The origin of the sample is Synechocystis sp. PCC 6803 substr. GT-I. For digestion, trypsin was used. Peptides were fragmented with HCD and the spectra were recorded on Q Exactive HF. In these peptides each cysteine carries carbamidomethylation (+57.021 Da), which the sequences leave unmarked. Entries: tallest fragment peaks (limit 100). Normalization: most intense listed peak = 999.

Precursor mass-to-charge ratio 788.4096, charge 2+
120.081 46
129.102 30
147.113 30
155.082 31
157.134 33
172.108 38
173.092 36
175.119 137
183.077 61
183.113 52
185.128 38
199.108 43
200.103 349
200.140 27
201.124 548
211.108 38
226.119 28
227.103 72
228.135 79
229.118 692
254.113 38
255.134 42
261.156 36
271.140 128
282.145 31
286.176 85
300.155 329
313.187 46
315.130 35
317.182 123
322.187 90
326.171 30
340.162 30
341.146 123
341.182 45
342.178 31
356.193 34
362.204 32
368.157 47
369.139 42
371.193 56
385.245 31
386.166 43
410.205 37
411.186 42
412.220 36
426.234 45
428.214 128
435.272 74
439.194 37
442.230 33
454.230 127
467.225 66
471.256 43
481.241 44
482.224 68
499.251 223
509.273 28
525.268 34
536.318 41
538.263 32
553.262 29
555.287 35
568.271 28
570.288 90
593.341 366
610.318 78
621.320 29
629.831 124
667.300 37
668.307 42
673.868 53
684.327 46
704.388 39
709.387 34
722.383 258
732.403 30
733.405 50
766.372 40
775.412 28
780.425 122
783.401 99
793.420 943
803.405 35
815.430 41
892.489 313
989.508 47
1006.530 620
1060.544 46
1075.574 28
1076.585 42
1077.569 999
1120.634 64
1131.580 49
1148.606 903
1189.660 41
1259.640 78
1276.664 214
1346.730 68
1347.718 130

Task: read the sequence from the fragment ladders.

With m/z 788.4096 and charge 2+, the precursor has a neutral mass of 1574.805 Da.

y-ion ladder, read starting at the C-terminus, from H2O plus a proton (19.018):
y1 175.119: +156.101 = R
y2 322.187: +147.068 = F
y3 435.272: +113.085 = L/I
y4 536.318: +101.046 = T
y5 593.341: +57.023 = G
y6 722.383: +129.042 = E
y7 793.420: +71.037 = A
y8 892.489: +99.069 = V
y9 1006.530: +114.041 = N
y10 1077.569: +71.039 = A
y11 1148.606: +71.037 = A
y12 1276.664: +128.058 = Q
Gap between the last y ion and the whole peptide (MH+): 299.15 = a gap (could be L/I + W, in either order)

b fragments, read from the N-terminus, starting with one proton (1.007):
b2 229.118: +228.111 = a gap (could be D + L/I, or E + V, or M + P, in either order)
b3 300.155: +71.037 = A
b4 428.214: +128.059 = Q
b5 499.251: +71.037 = A
b6 570.288: +71.037 = A
b7 684.327: +114.039 = N
b8 783.401: +99.074 = V

Putting the steps together: [228.111 Da]AQAANVAEGTLFR. This is not a full sequence. L = Leu or Ile.

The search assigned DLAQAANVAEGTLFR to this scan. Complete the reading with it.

The gap of 228.111 is DL, calculated 228.111.
Its calculated mass is 1574.805 Da, and the precursor gives 1574.805.

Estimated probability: 99%
Fragment ions:
- y1, 175.119
- y2, 322.187
- y3, 435.272
- y4, 536.318
- y5, 593.341
- y6, 722.383
- y7, 793.420
- y8, 892.489
- y9, 1006.530
- y10, 1077.569
- y11, 1148.606
- y12, 1276.664
- b2, 229.118
- b3, 300.155
- b4, 428.214
- b5, 499.251
- b6, 570.288
- b7, 684.327
- b8, 783.401
- y7-18, 775.412
- y9-17, 989.508
- y10-17, 1060.544
- y11-17, 1131.580
- y12-17, 1259.640
- y12-18^2+, 629.831
- b2-18, 211.108
- b3-18, 282.145
- b4-18, 410.205
- b4-17, 411.186
- b5-18, 481.241
- b5-17, 482.224
- b6-17, 553.262
- b7-17, 667.300
- b8-17, 766.372
- a2, 201.124
- a5, 471.256
- int(LA-28), 157.134
- int(AQ-28), 172.108
- int(LA), 185.128
- int(AQ), 200.103
- int(AQA), 271.140
- int(LAQ), 313.187
- int(AQAA), 342.178
- int(AANV), 356.193
- F immonium, 120.081
Probably co-isolated: INPENILAVTFTNK [z=2] - y1 147.113, b2 228.135, y2 261.156, y3 362.204, b4 454.230, y4 509.273, b5 568.271, y5 610.318, y6 709.387, y7 780.425, y10 1120.634, y12 1346.730